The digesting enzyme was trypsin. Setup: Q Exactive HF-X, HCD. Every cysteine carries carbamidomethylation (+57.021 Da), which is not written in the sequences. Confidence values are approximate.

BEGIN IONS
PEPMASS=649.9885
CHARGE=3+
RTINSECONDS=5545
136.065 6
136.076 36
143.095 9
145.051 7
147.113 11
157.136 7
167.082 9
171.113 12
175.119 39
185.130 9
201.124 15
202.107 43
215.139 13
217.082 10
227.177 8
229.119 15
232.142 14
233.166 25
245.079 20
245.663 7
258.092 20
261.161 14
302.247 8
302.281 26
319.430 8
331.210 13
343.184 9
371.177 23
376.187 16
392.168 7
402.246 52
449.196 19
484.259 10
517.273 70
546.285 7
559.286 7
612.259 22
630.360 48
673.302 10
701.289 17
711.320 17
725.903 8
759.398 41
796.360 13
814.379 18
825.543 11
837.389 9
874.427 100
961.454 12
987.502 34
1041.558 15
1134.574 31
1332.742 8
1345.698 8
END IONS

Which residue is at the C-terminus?
Arginine, symbol R.

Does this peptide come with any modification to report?
Modifications to report: none.

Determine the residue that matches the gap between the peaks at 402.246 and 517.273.
The gap equals 115.027 and corresponds to aspartate (D), which has a residue mass of 115.027.

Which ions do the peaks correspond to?
y1 = 175.12, y2 = 232.14, y3 = 331.21, y4 = 402.25, y5 = 517.27, y6 = 630.36, y7 = 759.40, y8 = 874.43, y9 = 987.50, y10 = 1134.57, b6 = 701.29, b7 = 814.38, b8 = 961.45, y10-NH3^2 = 559.29, b7-H2O = 796.36, a6 = 673.30, internal-AV = 171.11, internal-ID-CO = 201.12, internal-DE-CO = 217.08, internal-II = 227.18, internal-ID = 229.12, internal-IF-CO = 233.17, internal-DE = 245.08, internal-PC = 258.09, internal-IF = 261.16, internal-PCI = 371.18, internal-FID = 376.19, internal-PCII = 484.26

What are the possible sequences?
ENSPCIIFIDEIDAVGR
Probability correct: 99%

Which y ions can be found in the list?
y1, y2, y3, y4, y5, y6, y7, y8, y9 and y10.

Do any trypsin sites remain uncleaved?
No missed cleavages.

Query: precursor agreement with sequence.
The theoretical value, m/z 649.9875, yields a relative error of +1.5 ppm.